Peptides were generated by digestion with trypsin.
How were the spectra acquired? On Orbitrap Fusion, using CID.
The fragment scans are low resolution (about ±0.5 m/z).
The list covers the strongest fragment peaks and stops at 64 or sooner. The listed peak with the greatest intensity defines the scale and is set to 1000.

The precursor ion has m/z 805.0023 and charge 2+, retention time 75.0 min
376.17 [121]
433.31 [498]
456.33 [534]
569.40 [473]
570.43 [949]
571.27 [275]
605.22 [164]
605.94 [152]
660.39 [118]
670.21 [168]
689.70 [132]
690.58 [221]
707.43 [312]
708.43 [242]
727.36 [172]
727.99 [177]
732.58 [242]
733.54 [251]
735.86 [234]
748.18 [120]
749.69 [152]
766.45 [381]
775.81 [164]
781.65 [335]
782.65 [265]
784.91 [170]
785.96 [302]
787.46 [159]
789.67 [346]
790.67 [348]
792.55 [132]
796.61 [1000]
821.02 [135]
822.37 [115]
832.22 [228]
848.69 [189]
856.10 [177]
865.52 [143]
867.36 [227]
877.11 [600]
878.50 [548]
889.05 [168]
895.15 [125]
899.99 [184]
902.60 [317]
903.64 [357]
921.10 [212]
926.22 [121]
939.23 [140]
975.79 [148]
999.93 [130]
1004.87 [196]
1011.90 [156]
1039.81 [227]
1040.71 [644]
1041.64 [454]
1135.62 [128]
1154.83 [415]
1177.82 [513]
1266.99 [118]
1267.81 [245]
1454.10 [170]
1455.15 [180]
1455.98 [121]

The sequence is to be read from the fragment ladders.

The uncharged mass of the precursor at m/z 805.0023 (2+) is 1607.990 Da.

y series, read from the C-terminus, starting from water plus a proton (19.018):
y1 376.17: +357.15 = K(+229.16)
y2 433.31: +57.14 = G
y3 570.43: +137.12 = H
y4 707.43: +137.00 = H
y(n) 1040.71: +333.28 = a gap that could be F + W, or M(+15.99) + W
Between the last y ion and the whole peptide (MH+): 568.29 = residues left unassigned

The b ladder begins at 1.007 (a proton) and is read from the N-terminus:
b2 456.33: +455.32 = a gap that could be E + P, or L/I + L/I, after taking off the terminal +229.16
b3 569.40: +113.07 = L/I
b4 732.58: +163.18 = Y
b6 902.60: +170.02 = a gap that could be A + V, or G + L/I
b7 1039.81: +137.21 = H
Last b -> MH+ - H2O (whole peptide): 551.18 = residues left unassigned

Putting the steps together: [455.32 Da]LY[170.02 Da]HHGK[TMT6plex]. This is not a full sequence. Read L as L or I.

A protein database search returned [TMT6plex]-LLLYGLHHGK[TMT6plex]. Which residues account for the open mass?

455.32 Da is [TMT6plex]-LL, whose residues add up to 455.331.
170.02 Da is GL, whose residues add up to 170.106.
Whole peptide: calculated 1607.992 Da, measured 1607.990.

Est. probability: 99%
Labelled peaks:
y1 376.17
y2 433.31
b2 456.33
b3 569.40
y3 570.43
y3 isotope 571.27
y4 707.43
b4 732.58
b6 902.60
b7 1039.81
y7 1040.71
y7 isotope 1041.64
y8-H2O 1135.62